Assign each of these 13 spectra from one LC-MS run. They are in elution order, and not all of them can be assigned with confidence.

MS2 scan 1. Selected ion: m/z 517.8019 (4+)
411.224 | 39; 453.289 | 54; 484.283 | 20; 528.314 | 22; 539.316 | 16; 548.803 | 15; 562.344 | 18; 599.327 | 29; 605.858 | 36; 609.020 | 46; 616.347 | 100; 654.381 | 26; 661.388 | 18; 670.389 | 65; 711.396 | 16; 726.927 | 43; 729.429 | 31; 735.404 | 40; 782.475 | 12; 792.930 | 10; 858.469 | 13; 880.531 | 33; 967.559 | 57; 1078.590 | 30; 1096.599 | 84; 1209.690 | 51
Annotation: 654.381: y6, 782.475: y7, 562.344: y10^2+, 605.858: y11^2+, 670.389: y12^2+, 726.927: y13^2+, 539.316: y14^3+, 453.289: b4, 616.347: b5, 729.429: b6, 858.469: b7, 609.020: b16^3+, 661.388: y12-18^2+, 599.327: b5-17, 411.224: internal PVVD
Best match: KLNPYIESGK[Carbamidomethyl]VKPVVDPK
Certainty: doubtful, 35%

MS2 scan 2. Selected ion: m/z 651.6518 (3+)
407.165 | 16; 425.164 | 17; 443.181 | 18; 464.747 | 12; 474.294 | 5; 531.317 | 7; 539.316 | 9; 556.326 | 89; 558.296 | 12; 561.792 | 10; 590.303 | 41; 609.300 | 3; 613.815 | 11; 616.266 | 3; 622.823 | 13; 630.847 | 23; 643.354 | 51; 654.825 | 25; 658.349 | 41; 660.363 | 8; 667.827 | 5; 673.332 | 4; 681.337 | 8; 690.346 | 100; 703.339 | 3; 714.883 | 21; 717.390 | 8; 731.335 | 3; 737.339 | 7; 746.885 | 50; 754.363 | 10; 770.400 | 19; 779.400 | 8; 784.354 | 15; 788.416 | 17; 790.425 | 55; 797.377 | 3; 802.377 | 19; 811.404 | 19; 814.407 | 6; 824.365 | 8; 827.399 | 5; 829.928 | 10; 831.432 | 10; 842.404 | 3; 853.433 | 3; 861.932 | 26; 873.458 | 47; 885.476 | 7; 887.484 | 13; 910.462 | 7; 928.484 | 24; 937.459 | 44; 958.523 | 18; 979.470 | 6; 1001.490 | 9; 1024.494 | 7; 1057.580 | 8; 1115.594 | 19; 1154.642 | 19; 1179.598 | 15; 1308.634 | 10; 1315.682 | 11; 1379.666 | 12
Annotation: 556.326: y5, 643.354: y6, 790.425: y7, 937.459: y8, 561.792: y9^2+, 1179.598: y10, 590.303: y10^2+, 1308.634: y11, 654.825: y11^2+, 1379.666: y12, 690.346: y12^2+, 746.885: y13^2+, 811.404: y14^2+, 861.932: y15^2+, 873.458: y8-64, 1115.594: y10-64, 622.823: y11-64^2+, 1315.682: y12-64, 681.337: y12-18^2+, 714.883: y13-64^2+, 829.928: y15-64^2+, 443.181: b4-18, 824.365: b15-18^2+
Best match: ETTEIAEGK[Carbamidomethyl]M[Oxidation]FSPGNLR
Certainty: fairly confident, 90%

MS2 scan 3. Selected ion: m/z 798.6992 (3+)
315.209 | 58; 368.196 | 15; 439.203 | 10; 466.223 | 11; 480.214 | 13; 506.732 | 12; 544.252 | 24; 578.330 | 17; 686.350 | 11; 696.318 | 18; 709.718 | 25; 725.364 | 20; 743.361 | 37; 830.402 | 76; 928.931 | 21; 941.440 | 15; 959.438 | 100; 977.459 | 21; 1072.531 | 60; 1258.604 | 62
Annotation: nothing assigned
Best match: no reliable match

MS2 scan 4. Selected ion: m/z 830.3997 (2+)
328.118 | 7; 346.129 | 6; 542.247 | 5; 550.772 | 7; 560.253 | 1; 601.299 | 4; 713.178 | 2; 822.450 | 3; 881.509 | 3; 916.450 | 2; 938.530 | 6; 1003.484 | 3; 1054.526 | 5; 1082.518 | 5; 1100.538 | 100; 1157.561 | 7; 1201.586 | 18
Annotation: 916.450: y8, 1003.484: y9, 1100.538: y10, 550.772: y10^2+, 1201.586: y11, 601.299: y11^2+, 346.129: b3, 560.253: b5, 1082.518: y10-18, 328.118: b3-18, 542.247: b5-18
Best match: ESELTPSNS[Formyl]NILDGR
Certainty: doubtful, 35%

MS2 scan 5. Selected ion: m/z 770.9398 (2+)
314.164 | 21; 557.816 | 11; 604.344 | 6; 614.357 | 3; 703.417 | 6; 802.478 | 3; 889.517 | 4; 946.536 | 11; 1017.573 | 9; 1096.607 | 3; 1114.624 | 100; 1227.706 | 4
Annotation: 604.344: y6, 703.417: y7, 802.478: y8, 889.517: y9, 946.536: y10, 1017.573: y11, 1114.624: y12, 557.816: y12^2+, 1227.706: y13, 614.357: y13^2+, 1096.607: y12-18
Best match: LAELPAGSVVGTASLR
Certainty: confident, 99%

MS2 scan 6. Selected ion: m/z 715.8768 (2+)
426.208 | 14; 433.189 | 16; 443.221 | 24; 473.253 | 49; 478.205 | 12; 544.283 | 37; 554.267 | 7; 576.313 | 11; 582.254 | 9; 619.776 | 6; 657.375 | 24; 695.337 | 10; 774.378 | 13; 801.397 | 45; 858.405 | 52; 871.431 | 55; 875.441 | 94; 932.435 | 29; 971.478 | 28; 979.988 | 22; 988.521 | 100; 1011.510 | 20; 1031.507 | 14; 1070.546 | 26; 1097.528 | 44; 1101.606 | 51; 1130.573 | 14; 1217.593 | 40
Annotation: 473.253: y5, 544.283: y6, 657.375: y7, 875.441: y8, 988.521: y9, 1101.606: y10, 443.221: b5, 774.378: b7, 858.405: y8-17, 971.478: y9-17
Best match: SGGQLIW[Dioxidation]IAPSGGR
Certainty: tentative, 40%

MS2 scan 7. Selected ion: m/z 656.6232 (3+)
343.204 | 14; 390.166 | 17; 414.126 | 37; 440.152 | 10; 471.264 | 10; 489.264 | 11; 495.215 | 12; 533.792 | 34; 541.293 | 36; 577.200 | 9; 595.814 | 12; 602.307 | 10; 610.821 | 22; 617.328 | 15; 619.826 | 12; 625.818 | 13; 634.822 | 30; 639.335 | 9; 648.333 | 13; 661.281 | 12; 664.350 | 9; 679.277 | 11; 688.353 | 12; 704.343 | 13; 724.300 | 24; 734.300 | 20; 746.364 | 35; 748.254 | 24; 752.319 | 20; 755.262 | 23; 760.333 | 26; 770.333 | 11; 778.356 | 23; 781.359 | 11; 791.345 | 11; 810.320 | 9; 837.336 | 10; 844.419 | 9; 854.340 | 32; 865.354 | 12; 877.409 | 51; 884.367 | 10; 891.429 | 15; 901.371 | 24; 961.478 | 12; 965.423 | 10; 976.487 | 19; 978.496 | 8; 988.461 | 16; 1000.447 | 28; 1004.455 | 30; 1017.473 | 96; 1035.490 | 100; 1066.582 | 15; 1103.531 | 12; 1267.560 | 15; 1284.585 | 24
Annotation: 489.264: y4, 617.328: y5, 746.364: y6, 877.409: y7, 976.487: y8, 414.126: b3, 577.200: b4, 748.254: b6, 471.264: y4-18
Best match: LM[Oxidation]EYGNMLVMEQENVK and an aluminium ion in place of three protons (+23.958 Da), position not fixed by the fragments
Certainty: fairly confident, 90%

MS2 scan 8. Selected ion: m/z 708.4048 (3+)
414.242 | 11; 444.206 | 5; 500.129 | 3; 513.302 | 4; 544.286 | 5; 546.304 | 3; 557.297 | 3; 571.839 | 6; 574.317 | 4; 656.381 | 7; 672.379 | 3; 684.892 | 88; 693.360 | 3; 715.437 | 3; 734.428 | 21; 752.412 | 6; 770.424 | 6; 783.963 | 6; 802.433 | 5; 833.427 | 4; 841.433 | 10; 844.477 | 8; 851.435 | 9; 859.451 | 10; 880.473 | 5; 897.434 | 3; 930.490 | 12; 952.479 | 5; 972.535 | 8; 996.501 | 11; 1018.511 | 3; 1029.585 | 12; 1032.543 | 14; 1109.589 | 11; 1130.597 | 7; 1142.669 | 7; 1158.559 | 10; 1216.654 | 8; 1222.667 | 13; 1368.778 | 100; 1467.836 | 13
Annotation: 715.437: y6, 844.477: y7, 1029.585: y8, 1142.669: y9, 571.839: y9^2+, 1368.778: y11, 684.892: y11^2+, 1467.836: y12, 734.428: y12^2+, 783.963: y13^2+, 444.206: b4, 557.297: b5
Best match: LESNIVVPEIK[Carbamidomethyl]EDQVLIK
Certainty: tentative, 40%

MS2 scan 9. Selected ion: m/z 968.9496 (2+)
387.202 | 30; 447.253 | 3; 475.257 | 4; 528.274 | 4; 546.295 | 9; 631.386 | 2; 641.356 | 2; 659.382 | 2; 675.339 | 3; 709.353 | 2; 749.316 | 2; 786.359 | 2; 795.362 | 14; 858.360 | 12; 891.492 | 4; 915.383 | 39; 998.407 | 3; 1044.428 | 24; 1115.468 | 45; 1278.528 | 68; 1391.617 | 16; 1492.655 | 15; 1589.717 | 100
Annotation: 387.202: y3, 858.360: y8, 915.383: y9, 1044.428: y10, 1115.468: y11, 1278.528: y12, 1391.617: y13, 1492.655: y14, 1589.717: y15, 795.362: y15^2+, 546.295: b5, 659.382: b6, 786.359: y15-18^2+, 631.386: a6, 475.257: internal YLPT, 675.339: internal PTLYAE
Best match: AYLPTLYAEGPS[Formyl]GSDPDR
Certainty: tentative, 45%
Close rivals: AYLPTLYAEGPSGS[Formyl]DPDR (tentative, 45%)

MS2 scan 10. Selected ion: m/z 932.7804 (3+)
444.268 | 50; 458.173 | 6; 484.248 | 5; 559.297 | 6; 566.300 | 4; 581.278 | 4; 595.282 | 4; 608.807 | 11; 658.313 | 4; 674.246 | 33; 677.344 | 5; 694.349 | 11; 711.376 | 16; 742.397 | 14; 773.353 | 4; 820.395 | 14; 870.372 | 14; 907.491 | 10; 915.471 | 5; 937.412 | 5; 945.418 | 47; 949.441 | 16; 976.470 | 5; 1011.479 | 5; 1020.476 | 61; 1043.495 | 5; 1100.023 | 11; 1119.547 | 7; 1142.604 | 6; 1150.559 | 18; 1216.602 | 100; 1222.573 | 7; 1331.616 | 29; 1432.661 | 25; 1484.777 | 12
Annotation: 820.395: y7, 949.441: y8, 1020.476: y9, 1119.547: y10, 1216.602: y11, 608.807: y11^2+, 1331.616: y12, 1432.661: y13, 945.418: y17^2+, 1043.495: y19^2+, 1100.023: y20^2+, 484.248: b5, 711.376: b7, 907.491: b9, 581.278: b6-17, 694.349: b7-17, 458.173: internal PE[Methyl]GC[Carbamidomethyl], 674.246: internal PE[Methyl]GC[Carbamidomethyl]TD
Best match: GAQQVNLPVPE[Methyl]GC[Carbamidomethyl]TDPVAENFDPTAR
Certainty: doubtful, 35%

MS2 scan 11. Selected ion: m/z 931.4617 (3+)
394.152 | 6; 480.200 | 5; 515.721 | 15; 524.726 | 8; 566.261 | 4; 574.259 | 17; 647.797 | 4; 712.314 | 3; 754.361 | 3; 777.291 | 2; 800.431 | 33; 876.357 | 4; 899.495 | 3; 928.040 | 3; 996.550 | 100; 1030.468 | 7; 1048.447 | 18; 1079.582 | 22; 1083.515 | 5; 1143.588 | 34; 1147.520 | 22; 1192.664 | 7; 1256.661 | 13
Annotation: 800.431: y7, 899.495: y8, 996.550: y9, 1143.588: y10, 1256.661: y11, 394.152: b3, 777.291: b7, 876.357: b8, 1048.447: b10, 1147.520: b11, 1079.582: y10-64
Best match: M[Dioxidation]VMPGDNVTAVFELIM[Oxidation]PVPLETGQR
Certainty: doubtful, 25%
Close rivals: MVM[Dioxidation]PGDNVTAVFELIM[Oxidation]PVPLETGQR (doubtful, 10%)

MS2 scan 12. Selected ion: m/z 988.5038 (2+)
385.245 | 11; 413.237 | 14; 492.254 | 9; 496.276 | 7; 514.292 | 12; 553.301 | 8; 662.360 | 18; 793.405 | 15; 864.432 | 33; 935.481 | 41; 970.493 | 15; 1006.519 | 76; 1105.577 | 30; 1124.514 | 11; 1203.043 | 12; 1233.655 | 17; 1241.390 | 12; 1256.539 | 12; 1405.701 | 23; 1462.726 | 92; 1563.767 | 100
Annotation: 492.254: y4, 662.360: y6, 793.405: y7, 864.432: y8, 935.481: y9, 1006.519: y10, 1105.577: y11, 553.301: y11^2+, 1233.655: y12, 1405.701: y14, 1462.726: y15, 1563.767: y16, 413.237: b4, 514.292: b5, 970.493: b10, 496.276: b5-18, 385.245: a4
Best match: [Formyl]-LTGITGGDQVAAAMGIYGPR
Certainty: tentative, 55%
Close rivals: LT[Formyl]GITGGDQVAAAMGIYGPR (doubtful, 30%)

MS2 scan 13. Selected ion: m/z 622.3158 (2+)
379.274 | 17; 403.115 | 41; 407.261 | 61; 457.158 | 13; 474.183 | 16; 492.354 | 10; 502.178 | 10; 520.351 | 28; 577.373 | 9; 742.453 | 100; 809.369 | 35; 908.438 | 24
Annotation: 742.453: y7, 403.115: b4, 502.178: b5, 809.369: b8, 908.438: b9, 474.183: a5, 520.351: internal PPLVI, 577.373: internal PPLVIG
Best match: DGDDVPPLVIGF
Certainty: fairly confident, 90%

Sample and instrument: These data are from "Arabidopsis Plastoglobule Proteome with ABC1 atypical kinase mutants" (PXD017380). Source species: Arabidopsis thaliana. Sample details: strain: Col-0; time: 2.5 weeks growth; medium: soil, 16 hour photoperiod. The digesting enzyme was trypsin. Acquired on Q Exactive.